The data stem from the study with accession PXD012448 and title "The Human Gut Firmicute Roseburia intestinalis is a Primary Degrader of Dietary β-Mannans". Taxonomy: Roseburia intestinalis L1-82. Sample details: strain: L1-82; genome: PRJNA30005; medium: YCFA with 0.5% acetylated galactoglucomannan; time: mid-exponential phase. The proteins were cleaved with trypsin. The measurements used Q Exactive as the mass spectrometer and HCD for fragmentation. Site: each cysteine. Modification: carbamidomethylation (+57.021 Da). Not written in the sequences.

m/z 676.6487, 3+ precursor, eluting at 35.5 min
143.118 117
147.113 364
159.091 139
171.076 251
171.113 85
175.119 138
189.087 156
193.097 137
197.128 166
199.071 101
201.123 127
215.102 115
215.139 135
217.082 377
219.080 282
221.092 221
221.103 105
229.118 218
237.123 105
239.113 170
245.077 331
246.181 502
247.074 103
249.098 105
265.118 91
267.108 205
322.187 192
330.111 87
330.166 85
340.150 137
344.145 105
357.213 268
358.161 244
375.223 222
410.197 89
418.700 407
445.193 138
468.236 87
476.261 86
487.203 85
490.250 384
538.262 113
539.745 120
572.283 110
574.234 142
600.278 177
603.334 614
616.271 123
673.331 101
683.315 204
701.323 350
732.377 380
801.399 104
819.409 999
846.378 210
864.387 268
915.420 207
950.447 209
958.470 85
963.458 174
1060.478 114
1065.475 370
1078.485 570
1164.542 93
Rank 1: YGIEHTYVDMSELDEVK, 99%
Mods: none | Formula: C89H134N20O32S | Calculated mass: 2026.9194 Da | Precursor error: +2.4 ppm | Bonds covered: 13 of 16 | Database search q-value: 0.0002 | Protein's organism: Roseburia intestinalis | Order not shown by the fragments: Y1-G2, I3-H5
Assignments: y7 = 819.409 | y5 = 603.334 | b9 = 1078.485 | y2 = 246.181 | y4 = 490.250 | y6 = 732.377 | int SE = 217.082 | y9 = 1065.475 | y1 = 147.113 | b6 = 701.323 | int DE = 245.077 | int MS = 219.080 | y3-H2O = 357.213 | b7 = 864.387 | int ELD = 358.161 | y3 = 375.223 | b2 = 221.092 | int LD = 229.118 | b7-H2O = 846.378 | y8 = 950.447 | int EH = 267.108 | b6-H2O = 683.315 | b5 = 600.278 | b8 = 963.458 | int HT = 239.113 | int SE-CO = 189.087 | int SELD = 445.193 | int ELD-H2O = 340.150 | a2 = 193.097 | int LD-CO = 201.123 | b9²⁺ = 539.745 | int GI-CO = 143.118 | int VD = 215.102 | b9-H2O = 1060.478 | a5 = 572.283 | int TY-CO = 237.123 | int EH-H2O = 249.098 | int HT-H2O = 221.103 | int DEV = 344.145 | y7-H2O = 801.399 | int DM = 247.074 | a6 = 673.331 | int SE-H2O = 199.071 | y10 = 1164.542 | int TY = 265.118 | int SEL = 330.166 | int ELDE = 487.203 | int GI = 171.113